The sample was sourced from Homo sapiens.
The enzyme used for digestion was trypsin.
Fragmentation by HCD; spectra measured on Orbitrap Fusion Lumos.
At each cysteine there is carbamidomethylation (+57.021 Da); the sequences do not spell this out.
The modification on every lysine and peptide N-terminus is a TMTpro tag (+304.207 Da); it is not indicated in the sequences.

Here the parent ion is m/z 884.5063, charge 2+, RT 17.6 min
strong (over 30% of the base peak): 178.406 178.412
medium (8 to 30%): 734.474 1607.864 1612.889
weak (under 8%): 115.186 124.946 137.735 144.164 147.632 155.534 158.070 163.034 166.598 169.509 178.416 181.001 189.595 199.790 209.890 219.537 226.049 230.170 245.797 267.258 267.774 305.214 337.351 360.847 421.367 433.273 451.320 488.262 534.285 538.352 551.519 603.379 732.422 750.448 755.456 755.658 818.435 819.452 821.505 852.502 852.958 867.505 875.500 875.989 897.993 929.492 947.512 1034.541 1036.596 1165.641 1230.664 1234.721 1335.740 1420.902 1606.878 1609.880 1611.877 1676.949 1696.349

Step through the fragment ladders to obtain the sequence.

For precursor m/z 884.5063 and charge 2+: neutral mass 1766.998 Da.

In the y series, reading runs from the C-terminus and begins at water plus a proton (19.018):
y1 451.320: +432.302 = K(+304.21)
y2 538.352: +87.032 = S
y4 734.474: +196.122 = a gap that fits P + V (order open)
y5 821.505: +87.031 = S
y7 1036.596: +215.091 = a gap that fits N + T, or Q + S (order open)
y8 1165.641: +129.045 = E
y10 1335.740: +170.099 = a gap that fits A + V, or G + L/I (order open)
Mass difference, last y ion to MH+: 432.27 = Q with the terminal +304.21

For the b series, read from the N-terminus and start from a proton (1.007):
b1 433.273: +432.266 = Q with the terminal +304.21
b3 603.379: +170.106 = a gap that fits A + V, or G + L/I (order open)
b4 732.422: +129.043 = E
b5 819.452: +87.030 = S
b6 947.512: +128.060 = Q
b7 1034.541: +87.029 = S
b9 1230.664: +196.123 = a gap that fits P + V (order open)
Delta (MH+ - H2O - last b): 519.33 = a gap that fits K(+304.21) + S (order open)

These singly charged ions give only part of the sequence: Q[gap 170.106]ESQS[gap 196.123]SK.

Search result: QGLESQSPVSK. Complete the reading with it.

The gap of 170.106 is GL, calculated 170.106.
The gap of 196.123 is PV, calculated 196.121.
Calculated mass 1767.002 Da; observed 1766.998 Da.

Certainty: high, 99%
Peak assignments: intact tag = 305.214 | b1 = 433.273 | y1 = 451.320 | y2 = 538.352 | b3 = 603.379 | b4 = 732.422 | y4 = 734.474 | b5 = 819.452 | y5 = 821.505 | prec-H2O++ = 875.500 | prec-NH3++ = 875.989 | b6 = 947.512 | b7 = 1034.541 | y7 = 1036.596 | y8 = 1165.641 | b9 = 1230.664 | y10 = 1335.740